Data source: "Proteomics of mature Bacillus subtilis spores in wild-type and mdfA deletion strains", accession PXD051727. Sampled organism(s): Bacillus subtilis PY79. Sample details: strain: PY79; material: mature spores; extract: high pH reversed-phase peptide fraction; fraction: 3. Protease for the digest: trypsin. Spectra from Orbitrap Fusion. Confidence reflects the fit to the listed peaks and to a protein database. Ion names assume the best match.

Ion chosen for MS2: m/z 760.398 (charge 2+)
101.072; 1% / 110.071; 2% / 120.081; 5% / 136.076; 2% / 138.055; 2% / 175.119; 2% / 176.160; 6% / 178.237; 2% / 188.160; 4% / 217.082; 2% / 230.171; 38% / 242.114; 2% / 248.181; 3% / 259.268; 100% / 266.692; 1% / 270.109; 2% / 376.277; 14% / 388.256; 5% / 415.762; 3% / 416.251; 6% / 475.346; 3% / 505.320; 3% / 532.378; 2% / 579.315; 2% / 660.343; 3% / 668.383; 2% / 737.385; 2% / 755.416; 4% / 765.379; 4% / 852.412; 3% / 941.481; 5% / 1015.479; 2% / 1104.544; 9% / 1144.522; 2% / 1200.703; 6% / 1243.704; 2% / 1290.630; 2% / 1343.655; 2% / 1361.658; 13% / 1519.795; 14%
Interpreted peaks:
whole tag	230.171
parent	1519.795
y1	376.277
y7	1104.544
b1	416.251
y6	941.481
a1	388.256
y4	755.416
b4	765.379
y2	505.320
b5	852.412
b2	579.315
a4	737.385
imm. Y	136.076
y3	668.383
b7	1144.522
b6	1015.479
Peptide: (tmt)-WYGESYEK(tmt)
Assignment confidence: 0.99
Modified residues: a TMT 6/10/11-plex tag on the N-terminus and a TMT 6/10/11-plex tag on K8 | Calculated mass: 1518.7760 Da | Share of listed intensity explained: 41% | Bonds covered: 6 of 7 | Precursor neutral mass: 1518.781 Da | Order not shown by the fragments: G3-E4